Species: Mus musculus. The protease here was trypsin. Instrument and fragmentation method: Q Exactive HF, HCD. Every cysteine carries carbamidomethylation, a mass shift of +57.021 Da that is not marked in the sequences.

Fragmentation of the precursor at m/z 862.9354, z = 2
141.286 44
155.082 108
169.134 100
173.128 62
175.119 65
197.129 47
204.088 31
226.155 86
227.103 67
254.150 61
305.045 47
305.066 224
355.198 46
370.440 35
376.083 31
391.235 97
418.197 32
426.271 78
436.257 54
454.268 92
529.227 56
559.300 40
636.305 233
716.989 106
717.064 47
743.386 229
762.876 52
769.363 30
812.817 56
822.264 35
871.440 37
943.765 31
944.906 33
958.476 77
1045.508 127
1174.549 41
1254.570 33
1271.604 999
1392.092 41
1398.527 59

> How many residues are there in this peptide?
Number of residues: 16.

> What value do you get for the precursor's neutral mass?
The expression (m/z − 1.00728) × 2 evaluates to 1723.856 Da.

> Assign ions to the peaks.
| m/z | ion |
|---|---|
| 155.082 | int(GP) |
| 169.134 | int(PV-CO) |
| 173.128 | a2 |
| 175.119 | y1 |
| 197.129 | int(PV) |
| 227.103 | int(PE) |
| 254.150 | int(GPV) |
| 355.198 | b4 |
| 426.271 | a5 |
| 436.257 | b5-H2O |
| 454.268 | b5 |
| 529.227 | int(PESSQ) |
| 559.300 | y4 |
| 636.305 | y11(2+) |
| 743.386 | y6 |
| 762.876 | y14(2+) |
| 871.440 | y7 |
| 958.476 | y8 |
| 1045.508 | y9 |
| 1174.549 | y10 |
| 1254.570 | y11-NH3 |
| 1271.604 | y11 |

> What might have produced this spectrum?
* SLGPVPESSQPSPWTR 99%